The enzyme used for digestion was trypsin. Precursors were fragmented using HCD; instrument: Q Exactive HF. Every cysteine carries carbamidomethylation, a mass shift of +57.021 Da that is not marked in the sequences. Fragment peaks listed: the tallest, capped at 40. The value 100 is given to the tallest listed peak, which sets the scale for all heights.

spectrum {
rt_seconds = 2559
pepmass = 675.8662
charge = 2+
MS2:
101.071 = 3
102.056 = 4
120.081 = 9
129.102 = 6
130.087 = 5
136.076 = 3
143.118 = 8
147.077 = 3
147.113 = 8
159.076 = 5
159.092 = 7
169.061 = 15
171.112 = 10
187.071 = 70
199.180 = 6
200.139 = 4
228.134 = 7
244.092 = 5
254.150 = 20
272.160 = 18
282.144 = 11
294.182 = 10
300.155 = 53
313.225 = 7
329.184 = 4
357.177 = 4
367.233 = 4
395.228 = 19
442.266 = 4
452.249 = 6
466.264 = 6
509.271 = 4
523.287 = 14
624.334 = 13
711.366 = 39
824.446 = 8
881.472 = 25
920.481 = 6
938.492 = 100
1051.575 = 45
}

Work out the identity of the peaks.
a1: 102.06
imm(F): 120.08
y1-H2O: 129.10
y1-NH3: 130.09
int GI-CO: 143.12
y1: 147.11
a2: 159.08
b2-H2O: 169.06
int GI: 171.11
b2: 187.07
int LGG: 228.13
a3: 272.16
b3-H2O: 282.14
y2: 294.18
b3: 300.16
y3: 395.23
b5-H2O: 452.25
y4: 466.26
b6-H2O: 509.27
y5: 523.29
y6: 624.33
y7: 711.37
y8: 824.45
y9: 881.47
y10-H2O: 920.48
y10: 938.49
y11: 1051.58

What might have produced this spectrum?
EGILGGISTGATFK (prob. 0.99)

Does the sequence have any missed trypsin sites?
Missed cleavages: none.

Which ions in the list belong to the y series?
y1, y2, y3, y4, y5, y6, y7, y8, y9, y10 and y11.